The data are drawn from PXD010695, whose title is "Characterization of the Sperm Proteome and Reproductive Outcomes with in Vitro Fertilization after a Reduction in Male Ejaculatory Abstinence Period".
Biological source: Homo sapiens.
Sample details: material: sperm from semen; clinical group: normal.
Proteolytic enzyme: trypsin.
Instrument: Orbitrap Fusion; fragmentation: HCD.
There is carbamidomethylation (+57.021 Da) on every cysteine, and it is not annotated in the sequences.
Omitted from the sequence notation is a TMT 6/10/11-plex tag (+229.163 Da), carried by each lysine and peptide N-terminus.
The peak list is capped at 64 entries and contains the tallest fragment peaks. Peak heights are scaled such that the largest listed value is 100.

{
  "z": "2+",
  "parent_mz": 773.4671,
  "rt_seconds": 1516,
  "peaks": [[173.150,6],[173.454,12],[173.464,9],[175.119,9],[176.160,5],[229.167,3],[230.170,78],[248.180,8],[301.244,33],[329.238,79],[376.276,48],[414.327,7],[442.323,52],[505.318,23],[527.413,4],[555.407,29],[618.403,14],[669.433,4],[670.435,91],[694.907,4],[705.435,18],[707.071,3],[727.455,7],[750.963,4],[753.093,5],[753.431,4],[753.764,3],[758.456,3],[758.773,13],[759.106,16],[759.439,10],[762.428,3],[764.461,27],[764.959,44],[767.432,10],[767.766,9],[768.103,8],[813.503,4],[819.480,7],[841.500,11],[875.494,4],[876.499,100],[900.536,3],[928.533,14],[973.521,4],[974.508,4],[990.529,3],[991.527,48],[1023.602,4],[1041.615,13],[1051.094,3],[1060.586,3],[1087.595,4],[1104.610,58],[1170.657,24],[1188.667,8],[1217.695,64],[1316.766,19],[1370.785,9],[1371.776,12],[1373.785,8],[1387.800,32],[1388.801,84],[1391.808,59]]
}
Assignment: VILDGNSLEK
Reliability: secure
Modifications: only the fixed ones
Monoisotopic mass: 1544.9180 Da
Explained intensity: 70%
Protein match: Prostaglandin reductase 2 (PTGR2, Q8N8N7)
Organism: Homo sapiens
Peak labels:
mz,ion
376.276,y1
505.318,y2
618.403,y3
705.435,y4
819.480,y5
876.499,y6
991.527,y7
1104.610,y8
1217.695,y9
329.238,b1
442.323,b2
555.407,b3
670.435,b4
727.455,b5
841.500,b6
928.533,b7
1041.615,b8
1170.657,b9
973.521,y7-H2O
974.508,y7-NH3
1023.602,b8-H2O
301.244,a1
414.327,a2
527.413,a3
813.503,a6
900.536,a7
764.461,parent-H2O²⁺
764.959,parent-NH3²⁺
230.170,cleaved tag